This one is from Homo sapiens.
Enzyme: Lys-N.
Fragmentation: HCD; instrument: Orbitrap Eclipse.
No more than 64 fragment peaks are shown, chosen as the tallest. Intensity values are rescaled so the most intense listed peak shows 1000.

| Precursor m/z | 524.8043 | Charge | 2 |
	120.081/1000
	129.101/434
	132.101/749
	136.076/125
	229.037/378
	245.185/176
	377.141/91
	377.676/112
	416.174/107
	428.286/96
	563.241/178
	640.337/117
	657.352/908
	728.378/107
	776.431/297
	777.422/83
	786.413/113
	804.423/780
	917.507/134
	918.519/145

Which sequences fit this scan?
KISVNDFII (prob. 99%)

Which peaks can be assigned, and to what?
132.101 y1 +I; 245.185 y2 +I; 428.286 b4; 657.352 b6 +ND; 804.423 b7 +F; 917.507 b8 +I; 786.413 b7-H2O; 776.431 a7; 416.174 internal SVND; 120.081 immonium F

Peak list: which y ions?
y1 and y2.

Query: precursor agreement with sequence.
The m/z should be 524.8055 in theory, so the error is -2.3 ppm.

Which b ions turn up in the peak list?
b4, b6, b7 and b8.

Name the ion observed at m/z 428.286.
The ion b4 accounts for m/z 428.286: the first 4 residues (KISV), charge 1+.